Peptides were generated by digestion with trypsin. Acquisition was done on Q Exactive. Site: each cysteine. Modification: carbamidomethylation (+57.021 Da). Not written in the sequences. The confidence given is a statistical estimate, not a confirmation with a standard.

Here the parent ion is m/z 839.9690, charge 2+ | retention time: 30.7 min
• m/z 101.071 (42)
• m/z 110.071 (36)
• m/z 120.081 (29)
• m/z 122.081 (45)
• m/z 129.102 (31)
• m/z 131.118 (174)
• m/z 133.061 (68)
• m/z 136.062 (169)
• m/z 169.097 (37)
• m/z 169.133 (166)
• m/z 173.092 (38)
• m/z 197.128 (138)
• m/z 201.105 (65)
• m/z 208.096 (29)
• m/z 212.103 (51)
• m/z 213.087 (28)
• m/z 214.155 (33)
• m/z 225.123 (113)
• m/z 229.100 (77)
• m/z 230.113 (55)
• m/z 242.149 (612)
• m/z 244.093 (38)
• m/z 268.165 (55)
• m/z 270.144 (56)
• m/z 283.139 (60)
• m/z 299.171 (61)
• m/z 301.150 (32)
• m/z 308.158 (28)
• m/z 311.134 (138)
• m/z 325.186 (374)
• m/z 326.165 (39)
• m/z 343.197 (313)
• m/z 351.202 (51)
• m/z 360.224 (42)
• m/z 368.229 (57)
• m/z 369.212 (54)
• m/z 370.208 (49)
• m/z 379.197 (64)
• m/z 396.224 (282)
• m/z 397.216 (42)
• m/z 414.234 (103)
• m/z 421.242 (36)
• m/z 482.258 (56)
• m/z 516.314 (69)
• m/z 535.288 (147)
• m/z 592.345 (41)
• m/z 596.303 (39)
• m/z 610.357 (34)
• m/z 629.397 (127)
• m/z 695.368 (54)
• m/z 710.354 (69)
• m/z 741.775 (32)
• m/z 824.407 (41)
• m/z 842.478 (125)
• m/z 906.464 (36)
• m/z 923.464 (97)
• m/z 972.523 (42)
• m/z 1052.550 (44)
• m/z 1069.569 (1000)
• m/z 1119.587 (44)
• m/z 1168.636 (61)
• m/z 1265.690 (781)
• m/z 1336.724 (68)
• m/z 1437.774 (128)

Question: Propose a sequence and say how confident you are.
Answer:
1. LQTAPVPMPDLKNVR	99%

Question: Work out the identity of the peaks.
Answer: y9 1069.57 | y11 1265.69 | b2 242.15 | b3-H2O 325.19 | b3 343.20 | b4-H2O 396.22 | internal PV-CO 169.13 | y9^2 535.29 | internal PV 197.13 | y13 1437.77 | y5 629.40 | b2-NH3 225.12 | b4 414.23 | internal PM 229.10 | y4 516.31 | y12 1336.72 | internal PM-CO 201.11 | y10 1168.64 | internal QTA-H2O 283.14 | internal TAP 270.14 | internal QT 230.11 | internal APV 268.17 | internal TAPV 369.21 | internal QT-H2O 212.10 | y9-NH3 1052.55 | imm. Q 101.07 | y8 972.52 | b6-H2O 592.35 | b3-NH3 326.17 | internal TA 173.09 | internal AP 169.10 | y7^2 421.24 | b6 610.36 | a2 214.16 | internal QTA 301.15 | internal PD 213.09